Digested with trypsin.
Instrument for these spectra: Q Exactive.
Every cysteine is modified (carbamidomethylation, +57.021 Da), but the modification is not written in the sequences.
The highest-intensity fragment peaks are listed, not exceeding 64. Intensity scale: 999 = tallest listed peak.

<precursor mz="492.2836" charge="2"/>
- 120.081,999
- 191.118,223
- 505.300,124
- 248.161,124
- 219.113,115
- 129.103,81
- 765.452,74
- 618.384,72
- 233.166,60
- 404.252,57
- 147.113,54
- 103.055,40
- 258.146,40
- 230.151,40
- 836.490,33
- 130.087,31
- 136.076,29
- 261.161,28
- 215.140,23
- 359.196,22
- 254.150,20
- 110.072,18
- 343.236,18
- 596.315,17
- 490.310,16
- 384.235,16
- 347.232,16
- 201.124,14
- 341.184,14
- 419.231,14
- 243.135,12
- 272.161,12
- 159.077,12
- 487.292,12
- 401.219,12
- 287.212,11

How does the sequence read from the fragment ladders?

The precursor m/z of 492.2836 at charge 2+ translates to a neutral mass of 982.553 Da.

With water plus a proton (19.018) as the starting point, the y ladder from the C-terminus reads:
y1 147.113: +128.095 = K
y2 248.161: +101.048 = T
y3 347.232: +99.071 = V
y4 404.252: +57.020 = G
y5 505.300: +101.048 = T
y6 618.384: +113.084 = L/I
y7 765.452: +147.068 = F
y8 836.490: +71.038 = A
Subtracting the last y ion from MH+: 147.07 = F

Matched to FAFLTGVTK, 982.549 Da calc. Note that the steps do not separate L from I.

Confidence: almost certain
What each peak is:
| m/z | ion |
|---|---|
| 120.081 | immonium F |
| 191.118 | a2 |
| 505.300 | y5 |
| 248.161 | y2 |
| 219.113 | b2 |
| 129.103 | y1-H2O |
| 765.452 | y7 |
| 618.384 | y6 |
| 233.166 | internal FL-CO |
| 404.252 | y4 |
| 147.113 | y1 |
| 258.146 | internal TGV |
| 230.151 | y2-H2O |
| 836.490 | y8 |
| 130.087 | y1-NH3 |
| 261.161 | internal FL |
| 215.140 | internal LT |
| 359.196 | internal TGVT |
| 254.150 | internal LTG-H2O |
| 347.232 | y3 |
| 201.124 | internal VT |
| 419.231 | internal FLTG |
| 272.161 | internal LTG |
| 159.077 | internal TG |
| 487.292 | y5-H2O |